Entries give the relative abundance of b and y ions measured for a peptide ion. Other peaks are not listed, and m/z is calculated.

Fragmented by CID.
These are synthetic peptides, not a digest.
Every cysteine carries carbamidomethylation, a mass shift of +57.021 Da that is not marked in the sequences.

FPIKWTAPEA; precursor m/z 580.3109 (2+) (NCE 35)
219.098	2	y2
245.128	7	b2
316.150	74	y3
358.213	5	b3
387.187	17	y4
458.250	3	y8 2+
471.266	9	b8 2+
486.307	6	b4
488.235	3	y5
506.777	52	y9 2+
535.787	64	b9 2+
672.387	4	b5
674.314	4	y6
773.434	19	b6
802.409	15	y7
844.472	100	b7
915.493	17	y8
941.524	3	b8
1012.546	3	y9

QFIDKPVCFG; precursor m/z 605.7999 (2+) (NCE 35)
223.108	56	y2
276.134	22	b2
383.138	67	y3
389.218	22	b3
468.236	33	y8 2+
494.750	22	b8 2+
504.245	33	b4
568.284	100	b9 2+
579.260	67	y5
632.340	22	b5
707.354	67	y6
822.381	100	y7
828.461	22	b7
935.466	67	y8
988.492	22	b8

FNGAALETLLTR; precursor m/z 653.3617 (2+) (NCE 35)
262.119	13	b2
276.167	20	y2
319.140	13	b3
389.251	30	y3
390.177	17	b4
458.777	57	y8 2+
461.214	9	b5
494.295	2	y9 2+
502.335	28	y4
522.806	7	y10 2+
574.298	15	b6
579.828	9	y11 2+
603.382	48	y5
703.341	9	b7
732.425	100	y6
804.389	7	b8
845.509	91	y7
916.546	87	y8
917.473	46	b9
987.583	11	y9
1030.557	9	b10
1044.605	48	y10
1131.604	17	b11

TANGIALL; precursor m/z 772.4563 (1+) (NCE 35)
287.135	3	b3
316.223	5	y3
344.156	3	b4
429.307	13	y4
457.241	30	b5
486.329	3	y5
528.278	35	b6
600.372	33	y6
641.362	100	b7

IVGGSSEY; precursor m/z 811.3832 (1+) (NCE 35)
270.181	1	b3
311.124	5	y2
327.203	2	b4
398.156	3	y3
414.235	11	b5
485.188	6	y4
501.267	9	b6
542.209	6	y5
599.231	96	y6
630.309	100	b7
698.299	12	y7

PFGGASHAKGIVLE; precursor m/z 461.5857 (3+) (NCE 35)
148.060	15	y1
245.128	9	b2
261.145	21	y2
302.150	2	b3
327.653	9	b7 2+
329.710	1	y6 2+
360.213	4	y3
363.172	5	b8 2+
365.229	2	y7 2+
427.219	4	b9 2+
430.208	4	b5
433.758	5	y8 2+
455.730	7	b10 2+
477.274	2	y9 2+
512.793	19	y10 2+
517.241	2	b6
541.304	2	y11 2+
561.806	100	b12 2+
569.814	38	y12 2+
618.348	94	b13 2+
643.349	29	y13 2+
654.299	5	b7
658.413	2	y6
725.337	4	b8
729.451	6	y7
853.432	1	b9